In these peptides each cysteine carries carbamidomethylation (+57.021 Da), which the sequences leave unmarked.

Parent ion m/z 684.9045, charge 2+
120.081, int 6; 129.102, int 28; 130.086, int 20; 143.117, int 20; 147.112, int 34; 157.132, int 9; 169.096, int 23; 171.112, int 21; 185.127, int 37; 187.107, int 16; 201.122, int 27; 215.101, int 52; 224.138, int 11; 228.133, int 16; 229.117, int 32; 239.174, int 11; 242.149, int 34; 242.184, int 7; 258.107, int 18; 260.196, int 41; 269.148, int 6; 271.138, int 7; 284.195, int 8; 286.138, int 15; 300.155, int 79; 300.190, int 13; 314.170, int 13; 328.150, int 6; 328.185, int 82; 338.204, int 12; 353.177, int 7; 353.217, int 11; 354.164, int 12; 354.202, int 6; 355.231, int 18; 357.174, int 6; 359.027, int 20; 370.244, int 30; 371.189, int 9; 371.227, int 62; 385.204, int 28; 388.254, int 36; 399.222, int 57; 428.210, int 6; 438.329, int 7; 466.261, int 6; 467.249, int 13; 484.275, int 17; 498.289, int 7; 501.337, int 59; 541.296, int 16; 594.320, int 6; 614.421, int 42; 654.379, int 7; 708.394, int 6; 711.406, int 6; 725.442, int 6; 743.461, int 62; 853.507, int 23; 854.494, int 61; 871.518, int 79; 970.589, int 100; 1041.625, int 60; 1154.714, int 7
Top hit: VDIAVQELLQLK
Conf.: secure, 99%
Could also be: n/a
Modifications: none
Calculated mass: 1367.8024 Da
Precursor mass error: -5.8 ppm
Matched intensity: 84%
Bond coverage: 10 of 11
Protein match: Bifunctional glutamate/proline--tRNA ligase (EPRS1, P07814)
Species: Homo sapiens
Precursor neutral mass: 1367.794 Da
What each peak is: 147.11 is y1; 260.20 is y2; 388.25 is y3; 501.34 is y4; 614.42 is y5; 743.46 is y6; 871.52 is y7; 970.59 is y8; 1041.63 is y9; 1154.71 is y10; 215.10 is b2; 328.19 is b3; 399.22 is b4; 498.29 is b5; 129.10 is y1-H2O; 130.09 is y1-NH3; 242.18 is y2-H2O; 370.24 is y3-H2O; 371.23 is y3-NH3; 853.51 is y7-H2O; 854.49 is y7-NH3; 187.11 is a2; 300.19 is a3; 143.12 is internal-AV-CO; 157.13 is internal-IA-CO; 171.11 is internal-AV; 185.13 is internal-IA; 201.12 is internal-DI-CO; 228.13 is internal-VQ; 229.12 is internal-DI; 242.15 is internal-LQ; 258.11 is internal-QE; 284.20 is internal-IAV; 300.16 is internal-DIA; 353.18 is internal-QEL-H2O; 355.23 is internal-LLQ; 357.17 is internal-VQE; 371.19 is internal-QEL; 428.21 is internal-AVQE; 484.28 is internal-QELL

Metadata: Source organism: Homo sapiens. Fragmentation used: HCD.